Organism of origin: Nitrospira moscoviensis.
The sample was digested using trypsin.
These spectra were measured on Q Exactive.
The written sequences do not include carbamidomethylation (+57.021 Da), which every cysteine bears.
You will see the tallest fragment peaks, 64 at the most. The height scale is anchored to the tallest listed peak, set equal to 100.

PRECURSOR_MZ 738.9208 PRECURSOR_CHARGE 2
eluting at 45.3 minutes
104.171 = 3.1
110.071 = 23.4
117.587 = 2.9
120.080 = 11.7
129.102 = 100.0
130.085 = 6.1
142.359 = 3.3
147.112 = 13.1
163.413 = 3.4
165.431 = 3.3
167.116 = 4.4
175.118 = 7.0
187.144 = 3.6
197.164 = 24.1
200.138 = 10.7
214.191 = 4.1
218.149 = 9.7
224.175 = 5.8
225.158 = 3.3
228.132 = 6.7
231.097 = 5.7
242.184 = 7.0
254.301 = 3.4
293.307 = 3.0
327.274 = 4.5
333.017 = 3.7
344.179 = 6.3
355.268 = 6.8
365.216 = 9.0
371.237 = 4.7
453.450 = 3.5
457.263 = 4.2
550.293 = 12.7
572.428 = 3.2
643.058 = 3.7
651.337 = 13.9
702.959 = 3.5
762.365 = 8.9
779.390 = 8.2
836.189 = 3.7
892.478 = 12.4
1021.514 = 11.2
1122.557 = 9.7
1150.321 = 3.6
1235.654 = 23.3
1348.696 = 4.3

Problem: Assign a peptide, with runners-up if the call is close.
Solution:
1. KILTEIQTGQFAK (0.99)

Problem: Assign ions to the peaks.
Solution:
ion	m/z
y1	147.112
y2	218.149
y3	365.216
y5	550.293
y6	651.337
y7	779.390
y8	892.478
y9	1021.514
y10	1122.557
y11	1235.654
b2	242.184
b3	355.268
y1-H2O	129.102
y1-NH3	130.085
y2-H2O	200.138
y7-NH3	762.365
b2-H2O	224.175
b2-NH3	225.158
a2	214.191
a3	327.274
internal-TE	231.097
internal-LTE	344.179
internal-ILTE	457.263
imm(F)	120.080

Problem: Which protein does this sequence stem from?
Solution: Ketol-acid reductoisomerase (NADP(+)) (ilvC, A0A0K2G8M2), residues 275 to 287.

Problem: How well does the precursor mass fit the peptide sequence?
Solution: The calculated m/z is 738.9247, so the error is -5.2 ppm.

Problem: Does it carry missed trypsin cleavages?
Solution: 1, C-terminal to K1.